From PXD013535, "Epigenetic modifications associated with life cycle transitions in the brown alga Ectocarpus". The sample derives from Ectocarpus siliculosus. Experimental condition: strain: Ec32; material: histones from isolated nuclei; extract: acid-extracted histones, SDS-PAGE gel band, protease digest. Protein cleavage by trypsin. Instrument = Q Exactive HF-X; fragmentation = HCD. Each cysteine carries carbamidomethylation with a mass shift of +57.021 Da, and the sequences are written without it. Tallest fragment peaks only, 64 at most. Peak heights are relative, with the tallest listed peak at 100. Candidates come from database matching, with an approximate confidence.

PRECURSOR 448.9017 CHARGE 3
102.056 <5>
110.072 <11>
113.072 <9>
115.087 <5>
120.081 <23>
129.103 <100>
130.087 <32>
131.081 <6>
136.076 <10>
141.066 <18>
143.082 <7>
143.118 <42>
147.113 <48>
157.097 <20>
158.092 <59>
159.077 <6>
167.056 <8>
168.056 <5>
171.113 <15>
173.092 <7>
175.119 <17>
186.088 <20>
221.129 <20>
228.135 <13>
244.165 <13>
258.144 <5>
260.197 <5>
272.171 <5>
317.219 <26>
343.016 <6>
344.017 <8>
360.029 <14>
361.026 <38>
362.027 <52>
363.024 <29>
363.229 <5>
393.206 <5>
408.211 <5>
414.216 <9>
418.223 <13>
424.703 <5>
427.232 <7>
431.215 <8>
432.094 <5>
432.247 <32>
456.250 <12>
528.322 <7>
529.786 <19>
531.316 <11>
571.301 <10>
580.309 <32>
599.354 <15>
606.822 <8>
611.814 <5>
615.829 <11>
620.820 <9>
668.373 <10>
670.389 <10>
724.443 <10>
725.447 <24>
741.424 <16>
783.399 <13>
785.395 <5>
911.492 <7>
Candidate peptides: {"NATFKDHVN(+0.98)GIK": "very strong, 99%"}
Mods: deamidation on N9 | Precursor error: -0.1 ppm | Explained intensity: 47% | Cleavages seen: 11 of 11 | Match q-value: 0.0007 | Protein match: 60S ribosomal protein L29 (Esi_0095_0023, D8LU40) | Location: 11-22 | Species: Ectocarpus siliculosus | Neutral mass: 1343.683 Da
Annotation:
147.11: y1 +K
260.20: y2 +I
317.22: y3 +G
432.25: y4 +N(+0.98)
531.32: y5 +V
668.37: y6 +H
783.40: y7 +D
911.49: y8 +K
456.25: y8^2
529.79: y9^2 +F
580.31: y10^2 +T
615.83: y11^2 +A
186.09: b2 +NA
129.10: y1-18
130.09: y1-17
571.30: y10-18^2
606.82: y11-18^2
158.09: a2
110.07: immonium H
120.08: immonium F